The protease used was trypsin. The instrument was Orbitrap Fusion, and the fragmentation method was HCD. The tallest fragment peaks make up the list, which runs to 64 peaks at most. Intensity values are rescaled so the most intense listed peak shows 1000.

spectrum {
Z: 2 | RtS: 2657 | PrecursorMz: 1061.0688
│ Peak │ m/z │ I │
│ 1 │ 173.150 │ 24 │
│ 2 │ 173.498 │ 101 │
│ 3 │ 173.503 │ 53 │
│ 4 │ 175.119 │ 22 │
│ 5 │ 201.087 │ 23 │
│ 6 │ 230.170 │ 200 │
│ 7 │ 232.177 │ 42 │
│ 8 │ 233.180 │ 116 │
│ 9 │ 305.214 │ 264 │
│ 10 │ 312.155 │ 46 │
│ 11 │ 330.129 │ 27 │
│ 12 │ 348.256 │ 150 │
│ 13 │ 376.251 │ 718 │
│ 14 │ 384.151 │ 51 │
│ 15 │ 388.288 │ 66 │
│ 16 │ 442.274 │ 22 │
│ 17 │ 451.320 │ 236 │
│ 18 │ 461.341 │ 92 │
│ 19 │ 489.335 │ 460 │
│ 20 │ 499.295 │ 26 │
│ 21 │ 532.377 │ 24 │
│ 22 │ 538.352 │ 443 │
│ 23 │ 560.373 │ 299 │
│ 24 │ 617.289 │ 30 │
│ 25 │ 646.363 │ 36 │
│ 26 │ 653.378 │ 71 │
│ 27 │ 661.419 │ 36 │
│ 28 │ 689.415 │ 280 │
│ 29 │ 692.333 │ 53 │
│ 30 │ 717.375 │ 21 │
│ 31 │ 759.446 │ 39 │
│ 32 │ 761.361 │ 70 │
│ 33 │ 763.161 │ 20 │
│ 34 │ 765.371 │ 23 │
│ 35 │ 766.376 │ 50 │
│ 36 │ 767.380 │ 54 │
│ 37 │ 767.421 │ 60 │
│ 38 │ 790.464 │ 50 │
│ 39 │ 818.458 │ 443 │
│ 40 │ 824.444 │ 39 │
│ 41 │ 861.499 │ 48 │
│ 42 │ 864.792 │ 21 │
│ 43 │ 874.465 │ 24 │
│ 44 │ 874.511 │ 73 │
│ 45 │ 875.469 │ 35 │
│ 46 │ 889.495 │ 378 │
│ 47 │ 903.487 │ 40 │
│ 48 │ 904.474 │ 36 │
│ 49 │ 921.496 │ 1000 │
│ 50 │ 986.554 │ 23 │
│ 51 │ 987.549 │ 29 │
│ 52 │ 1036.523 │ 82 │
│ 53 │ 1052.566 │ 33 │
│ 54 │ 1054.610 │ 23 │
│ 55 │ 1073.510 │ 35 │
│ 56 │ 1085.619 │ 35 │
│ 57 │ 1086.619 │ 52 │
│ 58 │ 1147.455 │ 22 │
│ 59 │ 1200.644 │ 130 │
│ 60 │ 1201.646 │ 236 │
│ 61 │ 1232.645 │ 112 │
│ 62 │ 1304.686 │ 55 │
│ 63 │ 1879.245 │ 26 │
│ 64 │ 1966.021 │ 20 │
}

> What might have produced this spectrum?
(+304.21)-AIAEEAPVDPGNDSK(+304.21), probability 99%

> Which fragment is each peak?
201.09 -> internal AE, 305.21 -> intact tag, 312.16 -> internal PVD, 330.13 -> internal AEE, 348.26 -> a1, 376.25 -> b1, 384.15 -> internal DPGN, 451.32 -> y1, 461.34 -> a2, 489.34 -> b2, 532.38 -> a3, 538.35 -> y2, 560.37 -> b3, 653.38 -> y3, 661.42 -> a4, 689.42 -> b4, 767.42 -> y4, 790.46 -> a5, 818.46 -> b5, 824.44 -> y5, 861.50 -> a6, 889.50 -> b6, 903.49 -> y6-H2O, 904.47 -> y6-NH3, 921.50 -> y6, 986.55 -> b7, 987.55 -> b7 iso1, 1036.52 -> y7, 1085.62 -> b8, 1200.64 -> b9, 1232.65 -> y9

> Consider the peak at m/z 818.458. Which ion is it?
m/z 818.458, ion b5, the first 5 residues (AIAEE), charge 1+.

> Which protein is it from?
Zinc finger CCCH-type with G patch domain-containing protein (Zgpat, Q5PPF5), residues 82 to 96.

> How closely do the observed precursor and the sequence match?
Calculated m/z 1061.0696 implies an error of -0.8 ppm.